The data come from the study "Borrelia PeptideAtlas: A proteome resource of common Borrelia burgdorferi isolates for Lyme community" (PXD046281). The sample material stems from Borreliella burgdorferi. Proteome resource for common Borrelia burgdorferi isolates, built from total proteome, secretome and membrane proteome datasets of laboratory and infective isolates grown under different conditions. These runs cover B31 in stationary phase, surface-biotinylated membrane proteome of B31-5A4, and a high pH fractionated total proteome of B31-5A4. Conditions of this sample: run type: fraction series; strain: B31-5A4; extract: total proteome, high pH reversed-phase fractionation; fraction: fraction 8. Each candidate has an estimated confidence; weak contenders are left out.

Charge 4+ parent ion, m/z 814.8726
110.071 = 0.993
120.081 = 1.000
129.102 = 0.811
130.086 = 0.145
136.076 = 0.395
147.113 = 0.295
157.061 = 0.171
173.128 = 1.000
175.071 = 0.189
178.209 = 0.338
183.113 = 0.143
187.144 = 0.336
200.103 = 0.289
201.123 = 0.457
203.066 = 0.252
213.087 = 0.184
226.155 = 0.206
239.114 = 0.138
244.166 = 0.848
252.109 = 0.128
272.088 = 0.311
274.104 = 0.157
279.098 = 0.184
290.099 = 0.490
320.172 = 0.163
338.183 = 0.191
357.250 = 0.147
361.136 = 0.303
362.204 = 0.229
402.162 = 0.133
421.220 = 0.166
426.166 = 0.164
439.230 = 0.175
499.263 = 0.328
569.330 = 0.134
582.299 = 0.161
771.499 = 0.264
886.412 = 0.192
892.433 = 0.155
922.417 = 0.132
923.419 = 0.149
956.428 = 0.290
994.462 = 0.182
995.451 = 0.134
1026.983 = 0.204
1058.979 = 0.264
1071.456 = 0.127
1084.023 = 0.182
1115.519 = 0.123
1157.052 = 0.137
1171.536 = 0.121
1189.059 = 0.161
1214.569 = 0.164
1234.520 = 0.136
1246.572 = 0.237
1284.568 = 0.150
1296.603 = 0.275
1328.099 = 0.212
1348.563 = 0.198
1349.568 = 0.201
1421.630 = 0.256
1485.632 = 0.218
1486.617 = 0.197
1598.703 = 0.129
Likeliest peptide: ISSDAQYDFLENFKLHNYDYFM[+15.9949]HNTK (near certain, 99%)
Modified residues: oxidation on M22
Error: +0.2 ppm
Explained intensity: 74%
Measured neutral mass: 3255.461 Da
Residues whose order the peaks leave open: I1-S2, S3-Q6, N12-K14, Y20-M22, N24-T25
Fragment matches: y1+ 147.113; y3+ 362.204; y4+ 499.263; y7+ 956.428; y8+ 1071.456; y9+ 1234.520; y10+ 1348.563; y11+ 1485.632; y12+ 1598.703; y15++ 994.462; y16++ 1058.979; y17++ 1115.519; y18++ 1189.059; y19++ 1246.572; y20++ 1328.099; b2+ 201.123; y1-H2O+ 129.102; y1-NH3+ 130.086; y5-CH4SO+ 582.299; y7-CH4SO+ 892.433; y10-CH4SO+ 1284.568; y11-CH4SO+ 1421.630; y16-CH4SO++ 1026.983; y18-CH4SO++ 1157.052; y19-CH4SO++ 1214.569; b2-H2O+ 183.113; a2+ 173.128; int(SS-H2O) 157.061; int(SS) 175.071; int(AQ) 200.103; int(SD) 203.066; int(HN) 252.109; int(SSD-H2O) 272.088; int(SDA) 274.104; int(YD) 279.098; int(SSD) 290.099; int(SSDA) 361.136; int(SDAQ) 402.162; int(YDF) 426.166; imm(H) 110.071; imm(F) 120.081; imm(Y) 136.076; y10+ isotope 1349.568; y11+ isotope 1486.617